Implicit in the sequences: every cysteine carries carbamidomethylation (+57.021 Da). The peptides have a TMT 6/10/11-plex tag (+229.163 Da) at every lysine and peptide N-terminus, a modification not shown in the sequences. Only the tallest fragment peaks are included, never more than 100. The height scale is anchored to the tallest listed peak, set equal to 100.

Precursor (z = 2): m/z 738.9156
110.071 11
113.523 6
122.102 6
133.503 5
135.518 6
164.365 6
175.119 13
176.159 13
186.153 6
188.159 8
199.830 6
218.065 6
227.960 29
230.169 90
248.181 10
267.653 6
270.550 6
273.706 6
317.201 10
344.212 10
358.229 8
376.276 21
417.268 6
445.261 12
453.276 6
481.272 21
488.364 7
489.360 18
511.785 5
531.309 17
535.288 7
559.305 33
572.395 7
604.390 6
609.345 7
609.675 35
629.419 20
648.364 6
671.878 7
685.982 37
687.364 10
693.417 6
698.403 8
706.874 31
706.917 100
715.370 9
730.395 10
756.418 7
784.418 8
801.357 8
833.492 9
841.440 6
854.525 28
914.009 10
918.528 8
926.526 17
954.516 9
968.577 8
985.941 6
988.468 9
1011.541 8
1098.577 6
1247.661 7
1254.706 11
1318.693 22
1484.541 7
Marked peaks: 706.917 prec-64^2, 230.169 tag ion, 559.305 b3, 854.525 y6-64, 376.276 y1, 629.419 y4-64, 531.309 a3, 926.526 a7, 445.261 b2, 317.201 b1, 954.516 b7, 968.577 y7-64, 784.418 b5, 918.528 y6, 572.395 y3-64, 756.418 a5, 417.268 a2, 841.440 b6, 693.417 y4
Hits: {"SQNPQGLM(ox)K": "very strong, 99%"}
Chemical formula: C57[13C]8H111N15[15N]2O19S | Theoretical neutral mass: 1475.8172 Da | Precursor mass error: -0.4 ppm | Share of listed intensity explained: 45% | Bonds covered: 7 of 8 | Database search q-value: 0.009

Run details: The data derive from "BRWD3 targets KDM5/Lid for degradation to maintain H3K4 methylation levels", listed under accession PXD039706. Organism: Drosophila melanogaster. Experimental condition: material: embryos; time: 18-24 h after egg laying; extract: anti-HA immunoprecipitation; mixed conditions: BRWD3-HA IP and Oregon-R control IP, 3 replicates each. Cleavage enzyme: trypsin. The instrument in this experiment was Orbitrap Fusion; ions were fragmented by HCD.